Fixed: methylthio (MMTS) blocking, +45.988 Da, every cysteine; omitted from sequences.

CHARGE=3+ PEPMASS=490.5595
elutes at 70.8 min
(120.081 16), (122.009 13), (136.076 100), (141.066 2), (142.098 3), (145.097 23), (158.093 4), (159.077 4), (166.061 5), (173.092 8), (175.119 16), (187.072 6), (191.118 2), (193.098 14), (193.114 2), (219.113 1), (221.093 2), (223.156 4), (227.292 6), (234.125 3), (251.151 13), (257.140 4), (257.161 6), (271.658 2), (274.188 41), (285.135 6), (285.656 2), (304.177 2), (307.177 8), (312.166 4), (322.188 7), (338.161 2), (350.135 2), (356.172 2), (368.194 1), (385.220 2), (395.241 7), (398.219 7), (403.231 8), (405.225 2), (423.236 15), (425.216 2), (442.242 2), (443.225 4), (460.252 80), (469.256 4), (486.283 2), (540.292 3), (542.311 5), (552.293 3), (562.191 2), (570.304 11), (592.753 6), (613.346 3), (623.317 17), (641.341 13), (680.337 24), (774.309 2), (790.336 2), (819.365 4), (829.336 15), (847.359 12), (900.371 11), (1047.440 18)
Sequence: TALHFACGYGEVR
Est. probability: 99%
Chemical formula: C64H96N18O18S2; Calculated mass: 1468.6591 Da; Mass error: -1.7 ppm; Matched intensity: 90%; Cleavages seen: 11 of 12; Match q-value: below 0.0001; Observed mass: 1468.657 Da
Peak assignments: 136.076 (immonium Y) | 460.252 (y4+) | 274.188 (y2+) | 680.337 (y6+) | 145.097 (a2+) | 1047.440 (y9+) | 623.317 (y5+) | 175.119 (y1+) | 120.081 (immonium F) | 423.236 (b4+) | 829.336 (y7+) | 193.098 (GY-CO internal) | 251.151 (LH internal) | 641.341 (b6+) | 847.359 (b8+) | 900.371 (y8+) | 570.304 (b5+) | 173.092 (b2+) | 403.231 (y3+) | 322.188 (ALH internal) | 398.219 (LHF internal) | 395.241 (a4+) | 257.161 (y2-NH3+) | 592.753 (y10++) | 187.072 (GE internal) | 285.135 (HF internal) | 542.311 (a5+) | 257.140 (HF-CO internal) | 469.256 (ALHF internal) | 158.093 (y1-NH3+) | 223.156 (LH-CO internal) | 159.077 (GE-CO internal) | 443.225 (y4-NH3+) | 819.365 (a8+) | 613.346 (a6+) | 552.293 (b5-H2O+) | 356.172 (HFA internal) | 221.093 (GY internal) | 385.220 (y3-H2O+) | 405.225 (b4-H2O+) | 790.336 (b7+) | 442.242 (y4-H2O+) | 350.135 (YGE internal) | 285.656 (b5++) | 193.114 (y3-H2O++) | 191.118 (FA-CO internal) | 219.113 (FA internal)

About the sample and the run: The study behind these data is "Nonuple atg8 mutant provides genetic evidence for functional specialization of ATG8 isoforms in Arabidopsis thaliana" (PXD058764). Sampled organism(s): Arabidopsis thaliana. Sample conditions: strain: Col-0; material: seedlings, 7-day-old; extract: streptavidin pull-down of biotinylated proteins, on-bead trypsin digest. Peptides were generated by digestion with trypsin. Fragmentation was carried out by HCD, with Orbitrap Exploris 480 as the instrument.